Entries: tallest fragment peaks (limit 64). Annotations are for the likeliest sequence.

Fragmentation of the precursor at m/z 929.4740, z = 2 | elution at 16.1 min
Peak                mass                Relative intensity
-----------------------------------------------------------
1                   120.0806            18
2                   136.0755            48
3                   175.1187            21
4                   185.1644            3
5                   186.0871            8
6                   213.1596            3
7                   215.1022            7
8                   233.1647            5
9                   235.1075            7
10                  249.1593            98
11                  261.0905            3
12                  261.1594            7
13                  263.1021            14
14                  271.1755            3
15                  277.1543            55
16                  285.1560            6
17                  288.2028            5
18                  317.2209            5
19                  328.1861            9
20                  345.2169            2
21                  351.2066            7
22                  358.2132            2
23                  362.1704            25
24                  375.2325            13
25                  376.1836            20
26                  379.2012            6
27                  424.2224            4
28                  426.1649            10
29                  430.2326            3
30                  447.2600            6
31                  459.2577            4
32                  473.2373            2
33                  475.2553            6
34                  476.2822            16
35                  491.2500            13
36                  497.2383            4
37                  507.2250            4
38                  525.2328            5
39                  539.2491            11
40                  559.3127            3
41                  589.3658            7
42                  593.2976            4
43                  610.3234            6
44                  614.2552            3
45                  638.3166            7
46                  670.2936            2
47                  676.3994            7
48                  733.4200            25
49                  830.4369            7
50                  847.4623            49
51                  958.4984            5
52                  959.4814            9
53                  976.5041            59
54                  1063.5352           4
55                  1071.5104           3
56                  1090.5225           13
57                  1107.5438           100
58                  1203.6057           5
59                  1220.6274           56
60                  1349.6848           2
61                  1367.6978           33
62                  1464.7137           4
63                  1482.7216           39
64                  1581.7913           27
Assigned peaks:
y1 +R: 175.1187
y2 +I: 288.2028
y3 +S: 375.2325
y4 +T: 476.2822
y5 +I: 589.3658
y6 +S: 676.3994
y7 +G: 733.4200
y8 +N: 847.4623
y9 +E: 976.5041
y10 +M: 1107.5438
y11 +L: 1220.6274
y12 +F: 1367.6978
y13 +D: 1482.7216
y14 +V: 1581.7913
b2 +YI: 277.1543
b4 +VD: 491.2500
b5 +F: 638.3166
y2-NH3: 271.1755
y4-NH3: 459.2577
y8-NH3: 830.4369
y9-H2O: 958.4984
y9-NH3: 959.4814
y10-NH3: 1090.5225
y11-NH3: 1203.6057
y12-H2O: 1349.6848
y13-H2O: 1464.7137
b3-H2O: 358.2132
b4-H2O: 473.2373
a2: 249.1593
a5: 610.3234
int IV-CO: 185.1644
int IV: 213.1596
int VD: 215.1022
int FL-CO: 233.1647
int DF-CO: 235.1075
int ME: 261.0905
int FL: 261.1594
int DF: 263.1021
int IVD: 328.1861
int VDF: 362.1704
int DFL: 376.1836
int IVDF: 475.2553
int DFLM: 507.2250
immonium F: 120.0806
immonium Y: 136.0755
Candidate peptides:
  YIVDFLMENGSITSIR (confidence 99%)
Calculated mass: 1856.9342 Da
Matched intensity: 90%
Bonds covered: 14 of 15
Residues whose order the peaks leave open: Y1-I2

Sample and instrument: Proteins were subjected to digestion with trypsin. Acquisition was done on Orbitrap Fusion Lumos.